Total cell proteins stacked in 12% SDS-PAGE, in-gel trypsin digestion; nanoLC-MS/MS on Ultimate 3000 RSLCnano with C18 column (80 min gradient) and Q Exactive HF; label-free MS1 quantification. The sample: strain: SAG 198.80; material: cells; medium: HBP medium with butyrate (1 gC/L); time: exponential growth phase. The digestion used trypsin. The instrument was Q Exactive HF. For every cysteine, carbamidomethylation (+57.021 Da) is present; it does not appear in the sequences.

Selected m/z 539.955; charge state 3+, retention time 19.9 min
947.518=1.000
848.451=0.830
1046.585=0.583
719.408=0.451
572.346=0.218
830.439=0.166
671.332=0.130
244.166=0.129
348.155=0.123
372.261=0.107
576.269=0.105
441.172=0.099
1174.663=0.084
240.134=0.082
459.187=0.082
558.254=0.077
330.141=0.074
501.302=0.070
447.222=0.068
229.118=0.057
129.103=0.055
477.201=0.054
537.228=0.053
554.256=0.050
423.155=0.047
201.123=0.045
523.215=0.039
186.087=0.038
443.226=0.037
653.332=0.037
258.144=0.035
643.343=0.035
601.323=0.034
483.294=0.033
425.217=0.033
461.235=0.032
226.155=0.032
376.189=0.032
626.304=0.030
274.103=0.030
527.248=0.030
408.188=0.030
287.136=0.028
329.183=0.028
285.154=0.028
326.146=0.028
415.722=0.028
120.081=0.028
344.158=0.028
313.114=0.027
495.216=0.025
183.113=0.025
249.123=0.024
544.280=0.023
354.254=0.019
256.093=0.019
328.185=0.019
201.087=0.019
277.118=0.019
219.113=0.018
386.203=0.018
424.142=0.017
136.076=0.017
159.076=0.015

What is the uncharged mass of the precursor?
The calculation (m/z − 1.00728) × 3 returns 1616.843 Da.

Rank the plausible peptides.
1. IDGTGQVVEFAEKPK [firm, 99%]

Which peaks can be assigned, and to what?
120.081 = Imm-F | 129.103 = y(1)-H2O | 159.076 = int. GT | 186.087 = int. GQ | 201.087 = int. AE | 201.123 = a(2) | 219.113 = int. FA | 226.155 = y(2)-H2O | 229.118 = b(2) | 244.166 = y(2) | 249.123 = int. EF-CO | 256.093 = int. DGT-H2O | 258.144 = a(3) | 274.103 = int. DGT | 277.118 = int. EF | 285.154 = int. GQV | 287.136 = int. TGQ | 328.185 = int. VVE | 329.183 = int. AEK | 344.158 = int. GTGQ | 348.155 = int. EFA | 372.261 = y(3) | 376.189 = int. VEF | 386.203 = int. TGQV | 415.722 = y(7)-H2O^2+ | 447.222 = int. VEFA | 477.201 = int. EFAE | 483.294 = y(4)-H2O | 501.302 = y(4) | 554.256 = b(6)-H2O | 572.346 = y(5) | 643.343 = a(7) | 653.332 = b(7)-H2O | 671.332 = b(7) | 719.408 = y(6) | 830.439 = y(7)-H2O | 848.451 = y(7) | 947.518 = y(8) | 1046.585 = y(9)

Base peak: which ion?
m/z 947.518 = y(8); the last 8 residues (VEFAEKPK), charge 1+.

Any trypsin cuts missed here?
No, none.

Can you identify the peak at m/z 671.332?
m/z 671.332 corresponds to b(7), i.e. the first 7 residues (IDGTGQV), charge 1+.

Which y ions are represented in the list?
y2, y3, y4, y5, y6, y7, y8 and y9.